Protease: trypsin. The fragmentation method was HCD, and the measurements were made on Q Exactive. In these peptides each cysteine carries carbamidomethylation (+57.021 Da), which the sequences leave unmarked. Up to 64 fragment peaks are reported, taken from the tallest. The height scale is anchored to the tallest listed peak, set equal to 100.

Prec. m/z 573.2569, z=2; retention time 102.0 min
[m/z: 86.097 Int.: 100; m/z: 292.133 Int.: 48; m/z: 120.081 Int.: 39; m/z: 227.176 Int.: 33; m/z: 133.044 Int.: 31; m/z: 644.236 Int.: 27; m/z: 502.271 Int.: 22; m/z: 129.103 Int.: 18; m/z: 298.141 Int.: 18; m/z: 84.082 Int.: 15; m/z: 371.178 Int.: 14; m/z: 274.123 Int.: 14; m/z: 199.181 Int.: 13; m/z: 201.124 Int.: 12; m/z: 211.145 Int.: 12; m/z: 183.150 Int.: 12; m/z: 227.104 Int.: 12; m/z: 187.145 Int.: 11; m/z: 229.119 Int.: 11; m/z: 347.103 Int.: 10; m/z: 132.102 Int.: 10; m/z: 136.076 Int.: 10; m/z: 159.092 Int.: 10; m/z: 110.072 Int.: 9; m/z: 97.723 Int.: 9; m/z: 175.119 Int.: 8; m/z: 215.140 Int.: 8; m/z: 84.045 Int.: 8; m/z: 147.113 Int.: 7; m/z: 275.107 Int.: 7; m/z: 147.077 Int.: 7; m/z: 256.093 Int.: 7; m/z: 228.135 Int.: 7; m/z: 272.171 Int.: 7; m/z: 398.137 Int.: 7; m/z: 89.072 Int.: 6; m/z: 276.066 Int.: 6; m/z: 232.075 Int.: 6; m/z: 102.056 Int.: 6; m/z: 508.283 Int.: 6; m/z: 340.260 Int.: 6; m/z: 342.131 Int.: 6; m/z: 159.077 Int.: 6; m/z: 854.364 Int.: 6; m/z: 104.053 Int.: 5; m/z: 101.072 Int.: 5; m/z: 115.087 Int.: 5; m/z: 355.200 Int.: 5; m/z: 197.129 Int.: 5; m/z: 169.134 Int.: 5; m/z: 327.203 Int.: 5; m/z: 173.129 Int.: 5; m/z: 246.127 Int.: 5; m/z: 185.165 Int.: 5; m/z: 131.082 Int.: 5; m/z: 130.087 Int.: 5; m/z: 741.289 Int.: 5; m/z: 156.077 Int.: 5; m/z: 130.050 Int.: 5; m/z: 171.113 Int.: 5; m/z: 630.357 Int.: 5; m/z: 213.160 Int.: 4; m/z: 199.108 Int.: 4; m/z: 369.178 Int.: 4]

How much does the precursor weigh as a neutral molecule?
The calculation (m/z − 1.00728) × 2 returns 1144.499 Da.

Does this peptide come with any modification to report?
The answer is no.

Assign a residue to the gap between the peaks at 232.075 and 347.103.
The two peaks differ by 115.028; this matches aspartate (D), residue mass 115.027.

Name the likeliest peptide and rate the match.
ACDPEAPLCL
ID confidence: 99%

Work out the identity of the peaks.
84.045 imm E-H2O, 86.097 imm L/I, 102.056 imm E, 132.102 y1, 133.044 imm C(cam), 232.075 b2, 274.123 y2-H2O, 292.133 y2, 298.141 internal-PEA, 342.131 internal-DPE, 347.103 b3, 371.178 internal-PLC, 502.271 y4, 644.236 b6, 741.289 b7

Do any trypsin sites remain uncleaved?
The peptide contains none.

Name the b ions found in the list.
b2, b3, b6 and b7.

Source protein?
Tr-type G domain-containing protein (NEMVEDRAFT_v1g162182, A7RSB9), residues 359 to 368.

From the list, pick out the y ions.
y1, y2 and y4.